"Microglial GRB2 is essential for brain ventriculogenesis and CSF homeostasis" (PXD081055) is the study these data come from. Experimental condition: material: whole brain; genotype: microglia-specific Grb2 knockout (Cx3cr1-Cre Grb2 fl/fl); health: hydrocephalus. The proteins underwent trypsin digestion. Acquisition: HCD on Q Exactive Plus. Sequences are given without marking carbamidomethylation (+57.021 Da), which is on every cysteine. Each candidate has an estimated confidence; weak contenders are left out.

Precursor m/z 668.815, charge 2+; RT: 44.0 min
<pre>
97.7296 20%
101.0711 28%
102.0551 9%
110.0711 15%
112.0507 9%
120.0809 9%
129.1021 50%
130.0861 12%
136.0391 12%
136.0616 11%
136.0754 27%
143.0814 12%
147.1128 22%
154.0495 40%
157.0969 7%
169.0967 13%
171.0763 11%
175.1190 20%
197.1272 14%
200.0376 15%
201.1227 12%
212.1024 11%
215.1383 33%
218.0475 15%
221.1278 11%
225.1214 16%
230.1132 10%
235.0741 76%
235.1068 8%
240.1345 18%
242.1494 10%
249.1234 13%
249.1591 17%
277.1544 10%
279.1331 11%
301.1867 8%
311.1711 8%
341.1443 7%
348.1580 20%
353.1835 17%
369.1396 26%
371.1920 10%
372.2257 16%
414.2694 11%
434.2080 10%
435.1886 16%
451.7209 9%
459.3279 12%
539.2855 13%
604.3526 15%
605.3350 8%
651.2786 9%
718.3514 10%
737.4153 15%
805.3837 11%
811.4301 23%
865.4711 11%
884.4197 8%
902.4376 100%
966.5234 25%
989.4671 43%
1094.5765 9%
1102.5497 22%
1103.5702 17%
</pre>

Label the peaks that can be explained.
m/z 147.1128: y1+
m/z 414.2694: y4+
m/z 718.3514: y7+
m/z 805.3837: y8+
m/z 902.4376: y9+
m/z 451.7209: y9++
m/z 989.4671: y10+
m/z 1102.5497: y11+
m/z 235.0741: b2+
m/z 348.1580: b3+
m/z 435.1886: b4+
m/z 129.1021: y1-H2O+
m/z 130.0861: y1-NH3+
m/z 884.4197: y9-H2O+
m/z 171.0763: b2-CH4SO+
m/z 371.1920: b4-CH4SO+

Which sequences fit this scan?
SM(+15.99)LSPSGSCGPIK - very strong, 99%

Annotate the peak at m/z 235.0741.
m/z 235.0741 = b2+; the first 2 residues (SM), charge 1+.

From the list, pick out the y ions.
y1, y4, y7, y8, y9, y10 and y11.

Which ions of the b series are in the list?
b2, b3 and b4.

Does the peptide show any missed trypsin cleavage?
No, none.